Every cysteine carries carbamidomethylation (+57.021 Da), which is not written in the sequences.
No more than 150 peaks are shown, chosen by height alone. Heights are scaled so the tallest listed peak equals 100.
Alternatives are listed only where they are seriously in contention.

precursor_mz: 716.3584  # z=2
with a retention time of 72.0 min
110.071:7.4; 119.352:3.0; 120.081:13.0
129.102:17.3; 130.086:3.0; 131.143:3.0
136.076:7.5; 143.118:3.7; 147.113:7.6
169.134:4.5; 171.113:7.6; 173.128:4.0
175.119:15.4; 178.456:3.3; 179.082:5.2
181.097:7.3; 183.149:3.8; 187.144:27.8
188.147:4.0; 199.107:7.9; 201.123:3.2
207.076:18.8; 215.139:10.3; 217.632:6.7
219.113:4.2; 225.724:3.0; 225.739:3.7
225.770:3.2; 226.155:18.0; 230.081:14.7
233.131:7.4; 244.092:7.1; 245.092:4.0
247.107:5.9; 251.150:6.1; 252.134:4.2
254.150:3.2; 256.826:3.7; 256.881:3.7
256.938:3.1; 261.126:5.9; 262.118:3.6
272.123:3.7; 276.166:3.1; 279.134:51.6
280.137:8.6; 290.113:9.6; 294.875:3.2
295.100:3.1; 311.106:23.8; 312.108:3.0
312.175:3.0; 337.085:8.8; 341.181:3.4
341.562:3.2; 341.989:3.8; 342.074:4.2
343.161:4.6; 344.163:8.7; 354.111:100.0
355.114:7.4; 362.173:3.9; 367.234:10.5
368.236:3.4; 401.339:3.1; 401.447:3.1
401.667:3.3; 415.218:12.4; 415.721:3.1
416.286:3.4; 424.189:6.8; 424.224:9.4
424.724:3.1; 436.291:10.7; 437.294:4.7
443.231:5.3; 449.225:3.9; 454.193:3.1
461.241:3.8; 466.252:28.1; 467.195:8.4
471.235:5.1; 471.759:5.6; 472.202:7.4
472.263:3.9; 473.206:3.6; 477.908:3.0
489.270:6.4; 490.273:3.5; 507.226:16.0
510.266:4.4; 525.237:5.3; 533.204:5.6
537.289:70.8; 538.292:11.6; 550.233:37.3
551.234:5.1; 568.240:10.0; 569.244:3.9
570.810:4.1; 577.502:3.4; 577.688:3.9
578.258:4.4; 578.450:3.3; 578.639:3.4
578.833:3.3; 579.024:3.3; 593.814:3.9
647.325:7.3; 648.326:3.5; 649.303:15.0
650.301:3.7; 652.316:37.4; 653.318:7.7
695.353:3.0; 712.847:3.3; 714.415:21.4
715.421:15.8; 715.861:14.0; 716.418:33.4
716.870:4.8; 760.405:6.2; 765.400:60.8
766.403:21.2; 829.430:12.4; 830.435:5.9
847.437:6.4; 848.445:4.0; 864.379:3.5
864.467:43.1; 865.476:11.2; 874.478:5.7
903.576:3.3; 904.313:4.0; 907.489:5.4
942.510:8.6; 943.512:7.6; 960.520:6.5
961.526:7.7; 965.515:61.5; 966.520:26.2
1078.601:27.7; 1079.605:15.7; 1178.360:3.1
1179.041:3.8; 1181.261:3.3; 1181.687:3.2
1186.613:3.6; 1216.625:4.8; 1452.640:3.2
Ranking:
  (+43.01)-YM(+15.99)ITVIDAPGHR - 90%
Chemical formula: C62H98N18O19S | Calculated monoisotopic mass: 1430.6976 Da | Share of listed intensity explained: 53% | Backbone bonds with an ion: 10 of 11 | Order not fixed by the main ion series: P9-G10
Fragment matches: {"354.111": "b2+", "537.289": "y5+", "965.515": "y9+", "765.400": "y7+", "864.467": "y8+", "652.316": "y6+", "550.233": "b4-H2O+", "466.252": "y4+", "187.144": "int IT-CO", "1078.601": "y10+", "966.520": "y9+ isotope", "766.403": "y7+ isotope", "207.076": "b1+", "1079.605": "y10+ isotope", "175.119": "y1+", "649.303": "b5-H2O+", "538.292": "y5+ isotope", "865.476": "y8+ isotope", "215.139": "int IT", "568.240": "b4+", "290.113": "b2-CH4SO+", "424.224": "y8-NH3++", "344.163": "int M(+15.99)IT-H2O", "467.195": "b3+", "653.318": "y6+ isotope", "136.076": "immonium Y", "233.131": "int M(+15.99)I-CO", "355.114": "b2+ isotope", "110.071": "immonium H", "847.437": "y8-NH3+", "261.126": "int M(+15.99)I", "179.082": "a1+", "551.234": "b4-H2O+ isotope", "188.147": "int IT-CO isotope", "173.128": "int TV-CO", "848.445": "y8-NH3+ isotope", "569.244": "b4+ isotope", "362.173": "int M(+15.99)IT", "449.225": "y4-NH3+", "461.241": "int M(+15.99)ITV", "650.301": "b5-H2O+ isotope", "201.123": "int TV", "424.724": "y8-NH3++ isotope", "312.175": "y2+"}

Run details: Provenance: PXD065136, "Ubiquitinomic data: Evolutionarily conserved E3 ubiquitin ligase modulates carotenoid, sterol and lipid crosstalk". The sample was taken from Phaffia rhodozyma. Proteolysis: trypsin. Data were collected with HCD fragmentation on Q Exactive HF-X.